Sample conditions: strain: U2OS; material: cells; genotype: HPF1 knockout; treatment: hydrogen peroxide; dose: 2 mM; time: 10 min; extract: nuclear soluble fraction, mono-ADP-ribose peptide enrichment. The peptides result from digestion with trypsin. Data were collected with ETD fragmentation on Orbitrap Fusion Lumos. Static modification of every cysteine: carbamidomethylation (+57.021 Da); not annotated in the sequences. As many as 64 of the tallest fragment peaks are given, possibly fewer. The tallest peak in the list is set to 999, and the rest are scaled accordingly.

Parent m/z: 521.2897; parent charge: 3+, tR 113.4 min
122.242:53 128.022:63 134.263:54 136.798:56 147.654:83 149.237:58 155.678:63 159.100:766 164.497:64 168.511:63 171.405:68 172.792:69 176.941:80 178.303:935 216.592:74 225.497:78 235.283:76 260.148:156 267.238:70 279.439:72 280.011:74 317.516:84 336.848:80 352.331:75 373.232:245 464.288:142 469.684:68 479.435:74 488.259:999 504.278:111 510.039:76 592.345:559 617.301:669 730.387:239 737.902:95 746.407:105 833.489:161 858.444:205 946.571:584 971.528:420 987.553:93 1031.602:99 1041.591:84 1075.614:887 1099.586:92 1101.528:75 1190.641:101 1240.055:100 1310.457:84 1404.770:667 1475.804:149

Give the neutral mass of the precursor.
Mass (neutral) 1560.847 Da, computed as (m/z − 1.00728) × 3.

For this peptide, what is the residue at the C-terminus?
Residue: arginine (R).

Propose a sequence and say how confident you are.
AYIVQLQIEDLTR - confident, 99%

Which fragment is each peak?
[(488.259, "z4"), (1075.614, "c9"), (159.100, "z1"), (617.301, "z5"), (1404.770, "c12"), (946.571, "c8"), (592.345, "c5"), (971.528, "z8"), (373.232, "z3"), (730.387, "z6"), (858.444, "z7"), (833.489, "c7"), (260.148, "z2"), (1475.804, "z12+1"), (464.288, "c4"), (504.278, "y4"), (746.407, "y6"), (1190.641, "c10"), (737.902, "z12^2"), (987.553, "y8"), (1099.586, "z9")]